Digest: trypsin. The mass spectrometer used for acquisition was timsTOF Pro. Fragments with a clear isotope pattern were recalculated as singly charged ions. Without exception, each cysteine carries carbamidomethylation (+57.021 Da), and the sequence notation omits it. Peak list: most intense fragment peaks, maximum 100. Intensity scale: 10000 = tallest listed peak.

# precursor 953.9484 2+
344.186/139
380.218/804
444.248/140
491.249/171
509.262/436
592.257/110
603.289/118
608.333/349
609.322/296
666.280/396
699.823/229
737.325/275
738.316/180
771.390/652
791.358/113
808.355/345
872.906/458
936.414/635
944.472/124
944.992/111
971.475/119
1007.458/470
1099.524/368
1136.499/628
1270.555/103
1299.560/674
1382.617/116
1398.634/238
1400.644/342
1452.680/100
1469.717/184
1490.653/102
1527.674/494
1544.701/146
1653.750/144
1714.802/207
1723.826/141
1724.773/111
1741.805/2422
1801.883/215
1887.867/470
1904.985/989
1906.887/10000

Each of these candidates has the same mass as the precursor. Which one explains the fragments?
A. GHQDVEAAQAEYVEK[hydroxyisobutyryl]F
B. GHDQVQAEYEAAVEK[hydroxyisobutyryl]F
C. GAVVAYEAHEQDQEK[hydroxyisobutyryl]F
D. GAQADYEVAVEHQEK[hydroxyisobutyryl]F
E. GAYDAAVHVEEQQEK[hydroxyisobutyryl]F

Choice A, GHQDVEAAQAEYVEK[hydroxyisobutyryl]F. Matched b and y ions: 18 for A, 9 for B, 7 for C, 7 for D and 7 for E.

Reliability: very likely, 90%
Identified fragments:
y2+ 380.218
y3-H2O+ 491.249
y3+ 509.262
y4+ 608.333
b6+ 666.280
b13++ 699.823
b7+ 737.325
y5+ 771.390
b8+ 808.355
b9+ 936.414
y7+ 971.475
b10+ 1007.458
y8+ 1099.524
b11+ 1136.499
b12+ 1299.560
b13+ 1398.634
y12-NH3+ 1452.680
y12+ 1469.717
b14+ 1527.674
b15-NH3+ 1724.773
b15+ 1741.805
prec+ 1906.887